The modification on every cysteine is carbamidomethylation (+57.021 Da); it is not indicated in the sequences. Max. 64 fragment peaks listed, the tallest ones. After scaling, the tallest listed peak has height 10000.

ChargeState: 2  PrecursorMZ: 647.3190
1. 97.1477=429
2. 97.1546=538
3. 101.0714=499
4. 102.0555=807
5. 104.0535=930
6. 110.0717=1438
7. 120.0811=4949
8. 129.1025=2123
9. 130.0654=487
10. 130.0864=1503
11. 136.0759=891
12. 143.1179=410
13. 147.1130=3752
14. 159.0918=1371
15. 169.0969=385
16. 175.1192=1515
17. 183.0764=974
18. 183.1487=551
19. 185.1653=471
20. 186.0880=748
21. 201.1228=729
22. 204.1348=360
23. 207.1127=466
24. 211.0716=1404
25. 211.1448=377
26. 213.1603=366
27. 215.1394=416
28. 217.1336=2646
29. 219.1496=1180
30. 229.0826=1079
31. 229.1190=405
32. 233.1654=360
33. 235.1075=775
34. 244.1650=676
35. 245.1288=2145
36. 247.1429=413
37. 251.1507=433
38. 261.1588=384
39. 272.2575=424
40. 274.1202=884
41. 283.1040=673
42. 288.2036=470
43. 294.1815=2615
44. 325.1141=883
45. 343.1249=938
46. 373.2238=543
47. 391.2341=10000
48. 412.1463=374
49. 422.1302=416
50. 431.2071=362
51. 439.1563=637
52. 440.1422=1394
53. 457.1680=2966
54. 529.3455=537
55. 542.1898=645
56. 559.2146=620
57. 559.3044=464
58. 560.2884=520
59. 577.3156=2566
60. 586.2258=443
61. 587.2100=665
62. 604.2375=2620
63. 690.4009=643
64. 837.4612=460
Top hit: (fo)-EANNFLWPFK
Reliability: medium, 80%
Next best: none
Precursor neutral mass: 1292.623 Da
Fragment assignments:
y1	147.1130
y2	294.1815
y3	391.2341
y4	577.3156
y5	690.4009
y6	837.4612
b2	229.0826
b3	343.1249
b4	457.1680
b5	604.2375
y1-H2O	129.1025
y1-NH3	130.0864
y3-H2O	373.2238
y4-H2O	559.3044
y4-NH3	560.2884
b2-H2O	211.0716
b3-H2O	325.1141
b4-H2O	439.1563
b4-NH3	440.1422
b5-H2O	586.2258
b5-NH3	587.2100
int AN	186.0880
int PF-CO	217.1336
int FL-CO	233.1654
int PF	245.1288
int FL	261.1588
int WPF	431.2071
imm(E)	102.0555
imm(F)	120.0811
imm(W)	159.0918

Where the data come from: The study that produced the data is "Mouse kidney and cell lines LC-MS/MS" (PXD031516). Origin (species): Mus musculus. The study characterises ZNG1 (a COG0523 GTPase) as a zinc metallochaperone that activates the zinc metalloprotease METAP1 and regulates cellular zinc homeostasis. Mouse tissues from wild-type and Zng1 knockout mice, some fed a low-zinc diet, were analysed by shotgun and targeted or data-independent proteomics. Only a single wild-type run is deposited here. The sample: genotype: wild type. Protease used: trypsin. Fragment ions were generated by HCD.